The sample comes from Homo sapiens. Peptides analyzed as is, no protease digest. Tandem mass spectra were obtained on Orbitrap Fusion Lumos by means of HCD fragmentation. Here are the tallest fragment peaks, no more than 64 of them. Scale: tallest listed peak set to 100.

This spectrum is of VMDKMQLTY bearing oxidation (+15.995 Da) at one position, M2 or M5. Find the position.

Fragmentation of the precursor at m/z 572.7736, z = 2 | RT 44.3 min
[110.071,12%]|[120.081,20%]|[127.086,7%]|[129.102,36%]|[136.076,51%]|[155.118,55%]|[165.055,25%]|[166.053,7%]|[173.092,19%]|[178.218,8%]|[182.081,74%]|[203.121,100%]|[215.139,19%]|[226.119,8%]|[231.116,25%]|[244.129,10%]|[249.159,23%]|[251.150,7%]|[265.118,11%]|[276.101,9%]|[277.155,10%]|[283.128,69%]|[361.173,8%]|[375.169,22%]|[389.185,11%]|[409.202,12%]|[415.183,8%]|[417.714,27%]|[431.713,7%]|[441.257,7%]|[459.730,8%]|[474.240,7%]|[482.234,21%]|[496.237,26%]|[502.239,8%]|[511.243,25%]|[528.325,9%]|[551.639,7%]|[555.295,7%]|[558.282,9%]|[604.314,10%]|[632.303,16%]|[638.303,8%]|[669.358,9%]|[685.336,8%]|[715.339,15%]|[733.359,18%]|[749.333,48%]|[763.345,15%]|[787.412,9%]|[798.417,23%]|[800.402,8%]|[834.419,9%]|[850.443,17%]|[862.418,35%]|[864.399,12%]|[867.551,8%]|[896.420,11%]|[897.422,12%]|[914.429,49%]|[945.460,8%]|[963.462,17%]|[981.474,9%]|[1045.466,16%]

The modification is assigned to M5: VMDKM[Oxidation]QLTY. b2 at 231.116, b4 at 474.240 and y7 at 914.429 can be matched with the modification on M5, but not with it on M2.

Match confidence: 0.99
Assigned peaks:
182.081 → y1
283.128 → y2
914.429 → y7
1045.466 → y8
231.116 → b2
474.240 → b4
749.333 → b6
375.169 → b6²⁺
862.418 → b7
431.713 → b7²⁺
963.462 → b8
482.234 → b8²⁺
265.118 → y2-H2O
896.420 → y7-H2O
981.474 → y8-CH4SO
685.336 → b6-CH4SO
798.417 → b7-CH4SO
945.460 → b8-H2O
203.121 → a2
834.419 → a7
215.139 → LT internal
244.129 → DK internal
276.101 → M[Oxidation]Q internal
389.185 → M[Oxidation]QL internal
136.076 → Y immonium
897.422 → y7-H2O iso1